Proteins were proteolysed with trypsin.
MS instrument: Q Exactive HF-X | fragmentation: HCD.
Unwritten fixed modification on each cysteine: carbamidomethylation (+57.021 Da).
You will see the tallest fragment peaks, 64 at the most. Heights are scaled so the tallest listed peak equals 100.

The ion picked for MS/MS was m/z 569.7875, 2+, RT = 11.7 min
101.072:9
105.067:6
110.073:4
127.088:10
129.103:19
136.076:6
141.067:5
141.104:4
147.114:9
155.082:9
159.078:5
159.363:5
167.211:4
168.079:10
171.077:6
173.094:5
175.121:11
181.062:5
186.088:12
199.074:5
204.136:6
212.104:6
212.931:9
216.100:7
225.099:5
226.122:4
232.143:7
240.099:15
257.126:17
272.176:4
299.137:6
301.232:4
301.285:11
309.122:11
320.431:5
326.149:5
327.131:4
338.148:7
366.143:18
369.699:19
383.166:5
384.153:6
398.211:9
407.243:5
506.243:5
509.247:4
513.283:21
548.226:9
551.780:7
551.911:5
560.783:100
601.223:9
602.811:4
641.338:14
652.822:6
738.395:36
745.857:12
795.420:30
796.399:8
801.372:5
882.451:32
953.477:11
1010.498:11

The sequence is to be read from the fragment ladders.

Precursor m/z = 569.7875, charge = 2+, neutral mass = 1137.560 Da.

y ladder, starting at 19.018 for water plus a proton, read from the C-terminus:
y1 175.121: +156.103 = R
y2 272.176: +97.055 = P
y(n) 513.283: +241.107 = a gap, not read here
y(n) 641.338: +128.055 = a gap, perhaps Q, or A + G
y(n) 738.395: +97.057 = P
y(n) 795.420: +57.025 = G
y(n) 882.451: +87.031 = S
y(n) 953.477: +71.026 = A
y(n) 1010.498: +57.021 = G
Final y -> MH+: 128.07 = Q

b series read N-terminus first; origin at a proton (1.007):
b2 186.088: +185.081 = a gap, perhaps A + N, or G + Q
b3 257.126: +71.038 = A

Together the steps give QGASGP{128.055}{241.107}PR, with each open stretch written as its mass.

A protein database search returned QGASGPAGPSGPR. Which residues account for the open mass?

The gap of 128.055 is AG, calculated 128.059.
The gap of 241.107 is PSG, calculated 241.106.
Whole peptide: calculated 1137.553 Da, measured 1137.560.

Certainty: high
Annotated peaks: a1 = 101.072; internal GP-CO = 127.088; internal AS-H2O = 141.067; internal GP = 155.082; internal AS = 159.078; b2-H2O = 168.079; y1 = 175.121; b2 = 186.088; internal GAS = 216.100; internal GPA = 226.122; b3-NH3 = 240.099; b3 = 257.126; y2 = 272.176; internal GPSG = 299.137; b4-H2O = 326.149; b4-NH3 = 327.131; y8²⁺ = 369.699; b5-H2O = 383.166; b5-NH3 = 384.153; y9²⁺ = 398.211; y5 = 513.283; parent-H2O²⁺ = 560.783; y7 = 641.338; y8 = 738.395; y9 = 795.420; y10 = 882.451; y11 = 953.477; y12 = 1010.498